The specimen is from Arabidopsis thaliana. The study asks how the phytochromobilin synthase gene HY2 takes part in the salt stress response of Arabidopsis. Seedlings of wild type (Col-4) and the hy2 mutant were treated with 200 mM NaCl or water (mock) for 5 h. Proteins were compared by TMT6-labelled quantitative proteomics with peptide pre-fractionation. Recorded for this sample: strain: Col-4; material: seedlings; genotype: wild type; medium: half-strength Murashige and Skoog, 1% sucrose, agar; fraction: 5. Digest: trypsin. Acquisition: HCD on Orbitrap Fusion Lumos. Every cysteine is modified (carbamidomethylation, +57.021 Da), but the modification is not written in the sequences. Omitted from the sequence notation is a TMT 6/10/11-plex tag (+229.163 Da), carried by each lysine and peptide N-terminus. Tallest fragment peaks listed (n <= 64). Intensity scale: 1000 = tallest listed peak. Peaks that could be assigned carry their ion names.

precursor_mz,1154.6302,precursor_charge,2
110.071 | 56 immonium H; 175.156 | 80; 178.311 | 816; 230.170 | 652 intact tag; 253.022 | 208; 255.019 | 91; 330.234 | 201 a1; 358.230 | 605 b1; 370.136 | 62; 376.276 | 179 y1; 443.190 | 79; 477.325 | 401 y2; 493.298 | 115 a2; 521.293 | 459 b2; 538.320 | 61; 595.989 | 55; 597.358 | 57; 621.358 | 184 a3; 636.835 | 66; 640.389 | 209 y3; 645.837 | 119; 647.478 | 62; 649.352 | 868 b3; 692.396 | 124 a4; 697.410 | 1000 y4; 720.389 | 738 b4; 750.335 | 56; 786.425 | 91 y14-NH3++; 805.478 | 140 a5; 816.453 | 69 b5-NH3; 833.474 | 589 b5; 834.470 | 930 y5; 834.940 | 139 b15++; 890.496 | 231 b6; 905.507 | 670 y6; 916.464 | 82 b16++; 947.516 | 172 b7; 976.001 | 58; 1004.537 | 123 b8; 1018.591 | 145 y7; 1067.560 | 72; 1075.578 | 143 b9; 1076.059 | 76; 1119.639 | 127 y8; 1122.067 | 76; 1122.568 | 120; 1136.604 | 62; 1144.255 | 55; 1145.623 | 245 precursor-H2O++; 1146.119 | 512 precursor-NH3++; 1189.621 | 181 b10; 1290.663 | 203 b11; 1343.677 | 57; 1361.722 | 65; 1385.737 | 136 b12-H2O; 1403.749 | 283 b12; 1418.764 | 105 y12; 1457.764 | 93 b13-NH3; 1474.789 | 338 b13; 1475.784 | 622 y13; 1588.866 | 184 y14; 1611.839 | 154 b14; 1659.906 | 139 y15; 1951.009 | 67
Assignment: QYQALGGGANTIAHGYTK
P(correct): 0.99
Mods: only the fixed ones | Chemical formula: C97[13C]8H164N26[15N]2O30 | Monoisotopic mass: 2307.2377 Da | Precursor mass error: +3.5 ppm | Share of listed intensity explained: 83% | Cleavages seen: 17 of 17 | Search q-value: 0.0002 | Measured neutral mass: 2307.246 Da